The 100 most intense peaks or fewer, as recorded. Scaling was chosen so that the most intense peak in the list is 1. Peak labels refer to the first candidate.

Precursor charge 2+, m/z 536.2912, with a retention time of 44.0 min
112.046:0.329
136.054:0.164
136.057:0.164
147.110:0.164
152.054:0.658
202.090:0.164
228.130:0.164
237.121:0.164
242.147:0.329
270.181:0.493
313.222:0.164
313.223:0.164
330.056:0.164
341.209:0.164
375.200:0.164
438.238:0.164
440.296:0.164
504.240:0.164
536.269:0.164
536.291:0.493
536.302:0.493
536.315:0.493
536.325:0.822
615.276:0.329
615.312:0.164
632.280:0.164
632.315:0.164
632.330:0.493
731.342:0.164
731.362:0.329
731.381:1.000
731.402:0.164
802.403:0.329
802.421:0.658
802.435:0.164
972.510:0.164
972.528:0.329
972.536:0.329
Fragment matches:
m/z 375.20: y4
m/z 504.24: y5
m/z 731.36: y7
m/z 802.40: y8
m/z 972.51: y10
m/z 270.18: b3
m/z 615.28: y6-NH3
m/z 536.29: precursor(2+)
m/z 242.15: GLA internal
Possible sequences:
1. VGLAVQEGNGK [almost certain]
Mods: none
Mass error: -3.9 ppm
Intensity explained: 24%
Bond coverage: 5 of 10
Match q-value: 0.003
Taxon: Chlamydomonas reinhardtii
Neutral mass: 1070.568 Da
Order not shown by the fragments: G2-L3, V5-Q6, G8-K11

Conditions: Organism of origin: Chlamydomonas reinhardtii. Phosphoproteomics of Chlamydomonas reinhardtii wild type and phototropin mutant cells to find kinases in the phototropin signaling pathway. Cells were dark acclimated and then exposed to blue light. Peptides were produced with trypsin as the protease. Mass spectrometer used: TripleTOF 5600.